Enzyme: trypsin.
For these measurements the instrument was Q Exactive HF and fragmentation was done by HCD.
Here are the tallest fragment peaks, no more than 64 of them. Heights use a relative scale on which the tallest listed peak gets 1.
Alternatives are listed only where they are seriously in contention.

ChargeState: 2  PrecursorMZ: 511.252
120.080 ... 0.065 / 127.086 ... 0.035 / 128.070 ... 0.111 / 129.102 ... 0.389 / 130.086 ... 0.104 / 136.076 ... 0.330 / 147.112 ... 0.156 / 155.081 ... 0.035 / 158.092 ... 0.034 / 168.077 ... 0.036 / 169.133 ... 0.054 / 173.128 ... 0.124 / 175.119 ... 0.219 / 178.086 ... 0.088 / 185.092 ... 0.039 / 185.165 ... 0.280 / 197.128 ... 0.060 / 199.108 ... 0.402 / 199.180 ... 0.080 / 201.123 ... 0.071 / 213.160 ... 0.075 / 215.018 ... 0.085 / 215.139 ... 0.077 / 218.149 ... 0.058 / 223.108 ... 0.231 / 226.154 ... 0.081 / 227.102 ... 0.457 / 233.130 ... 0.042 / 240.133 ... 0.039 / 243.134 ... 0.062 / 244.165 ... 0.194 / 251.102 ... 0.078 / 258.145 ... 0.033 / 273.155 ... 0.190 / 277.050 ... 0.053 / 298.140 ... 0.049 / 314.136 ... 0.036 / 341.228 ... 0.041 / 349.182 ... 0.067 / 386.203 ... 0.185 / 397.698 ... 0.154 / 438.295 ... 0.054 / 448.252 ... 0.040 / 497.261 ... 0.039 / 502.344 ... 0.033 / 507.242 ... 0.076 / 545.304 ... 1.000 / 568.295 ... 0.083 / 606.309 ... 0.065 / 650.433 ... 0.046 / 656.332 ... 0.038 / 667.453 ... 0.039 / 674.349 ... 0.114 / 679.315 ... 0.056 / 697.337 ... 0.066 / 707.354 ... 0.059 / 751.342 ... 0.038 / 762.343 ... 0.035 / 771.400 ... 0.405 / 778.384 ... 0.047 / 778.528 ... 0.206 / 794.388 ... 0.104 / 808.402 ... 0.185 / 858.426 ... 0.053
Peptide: YSPEPVSSR (high, 99%)
Mods: none
Formula: C44H68N12O16
Calculated mass: 1020.4876 Da
Intensity explained: 38%
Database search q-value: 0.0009
Order taken from the database: none
Ion assignments: 175.12 -> y1; 349.18 -> y3; 448.25 -> y4; 545.30 -> y5; 273.16 -> y5^2; 674.35 -> y6; 771.40 -> y7; 386.20 -> y7^2; 858.43 -> y8; 251.10 -> b2; 158.09 -> y1-NH3; 656.33 -> y6-H2O; 223.11 -> a2; 314.14 -> int(SPE); 136.08 -> immonium Y